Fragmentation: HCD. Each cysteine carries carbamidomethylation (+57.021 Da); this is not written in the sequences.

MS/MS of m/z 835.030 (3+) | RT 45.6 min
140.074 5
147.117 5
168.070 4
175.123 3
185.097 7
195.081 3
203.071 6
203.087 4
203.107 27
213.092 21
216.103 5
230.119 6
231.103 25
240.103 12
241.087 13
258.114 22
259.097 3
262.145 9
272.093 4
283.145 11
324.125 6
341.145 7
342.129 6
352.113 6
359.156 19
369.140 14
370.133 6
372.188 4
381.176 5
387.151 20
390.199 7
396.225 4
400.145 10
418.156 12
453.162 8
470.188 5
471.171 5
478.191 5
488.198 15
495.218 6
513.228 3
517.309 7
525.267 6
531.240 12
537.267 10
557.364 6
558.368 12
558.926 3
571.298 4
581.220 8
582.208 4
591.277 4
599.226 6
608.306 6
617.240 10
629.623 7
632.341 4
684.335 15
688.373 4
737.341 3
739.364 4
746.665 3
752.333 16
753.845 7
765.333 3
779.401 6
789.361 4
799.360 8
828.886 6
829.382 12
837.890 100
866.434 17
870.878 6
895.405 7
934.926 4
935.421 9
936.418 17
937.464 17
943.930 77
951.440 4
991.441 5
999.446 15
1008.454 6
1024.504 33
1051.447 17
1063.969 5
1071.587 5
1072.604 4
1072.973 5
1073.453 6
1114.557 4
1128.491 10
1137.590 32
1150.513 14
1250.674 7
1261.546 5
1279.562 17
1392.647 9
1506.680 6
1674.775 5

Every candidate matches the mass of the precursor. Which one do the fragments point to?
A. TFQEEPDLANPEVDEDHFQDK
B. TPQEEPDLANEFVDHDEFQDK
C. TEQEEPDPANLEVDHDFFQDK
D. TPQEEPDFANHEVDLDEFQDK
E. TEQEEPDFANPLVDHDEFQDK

Answer: C, TEQEEPDPANLEVDHDFFQDK.

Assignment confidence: fairly high
Peak labels:
m/z 837.890: y14^2
m/z 943.930: y16^2
m/z 387.151: internal EQE
m/z 359.156: b3
m/z 936.418: y7
m/z 1051.447: y8
m/z 1279.562: y10
m/z 684.335: y5
m/z 999.446: y17-18^2
m/z 488.198: b4
m/z 369.140: internal EQE-18
m/z 1150.513: y9
m/z 829.382: y14-17^2
m/z 537.267: y4
m/z 617.240: b5
m/z 1128.491: y19-17^2
m/z 935.421: y16-17^2
m/z 1392.647: y11
m/z 799.360: y6
m/z 753.845: y12^2
m/z 895.405: y15^2
m/z 390.199: y3
m/z 341.145: b3-18
m/z 1008.454: y17^2
m/z 1506.680: y12
m/z 495.218: internal PDPAN
m/z 608.306: internal PDPANL
m/z 342.129: b3-17
m/z 599.226: b5-18
m/z 525.267: internal PANLE
m/z 828.886: y14-18^2
m/z 1072.973: y18^2
m/z 381.176: internal PDPA
m/z 470.188: b4-18
m/z 1063.969: y18-18^2
m/z 1674.775: y14
m/z 471.171: b4-17
m/z 1261.546: y10-18
m/z 396.225: internal PANL
m/z 934.926: y16-18^2
m/z 372.188: y3-18
m/z 789.361: y13^2